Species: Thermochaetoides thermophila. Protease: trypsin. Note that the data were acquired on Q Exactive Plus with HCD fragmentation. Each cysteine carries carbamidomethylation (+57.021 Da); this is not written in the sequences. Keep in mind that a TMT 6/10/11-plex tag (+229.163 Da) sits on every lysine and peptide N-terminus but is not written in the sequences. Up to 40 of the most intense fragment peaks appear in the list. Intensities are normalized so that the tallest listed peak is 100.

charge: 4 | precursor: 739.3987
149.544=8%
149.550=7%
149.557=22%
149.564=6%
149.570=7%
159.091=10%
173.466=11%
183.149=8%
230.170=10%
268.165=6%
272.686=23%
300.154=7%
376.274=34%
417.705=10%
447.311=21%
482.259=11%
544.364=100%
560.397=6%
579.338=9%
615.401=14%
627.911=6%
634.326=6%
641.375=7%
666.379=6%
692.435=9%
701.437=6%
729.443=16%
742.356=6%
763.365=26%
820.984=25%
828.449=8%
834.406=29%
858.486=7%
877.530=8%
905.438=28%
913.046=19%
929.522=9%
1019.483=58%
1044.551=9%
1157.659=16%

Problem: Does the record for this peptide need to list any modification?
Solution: Modifications to report: none.

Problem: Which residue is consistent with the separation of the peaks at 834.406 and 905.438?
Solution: Peak-to-peak difference 71.032; matches alanine (A), residue mass 71.037.

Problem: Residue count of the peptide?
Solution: Residue count: 24.

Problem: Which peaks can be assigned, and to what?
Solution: 376.27 [y1 +K] | 447.31 [y2 +A] | 544.36 [y3 +P] | 272.69 [y3²⁺] | 615.40 [y4 +A] | 729.44 [y5 +N] | 858.49 [y6 +E] | 929.52 [y7 +A] | 1044.55 [y8 +D] | 634.33 [b3 +MLC] | 763.37 [b4 +E] | 834.41 [b5 +A] | 905.44 [b6 +A] | 1019.48 [b7 +N] | 268.17 [PLG internal] | 300.15 [DIA internal] | 482.26 [PLGVD internal] | 230.17 [tag ion]

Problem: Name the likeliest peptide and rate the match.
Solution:
#1 MLCEAANPLGVDIAILDAENAPAK (99%)

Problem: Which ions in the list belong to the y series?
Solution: y1, y2, y3, y4, y5, y6, y7 and y8.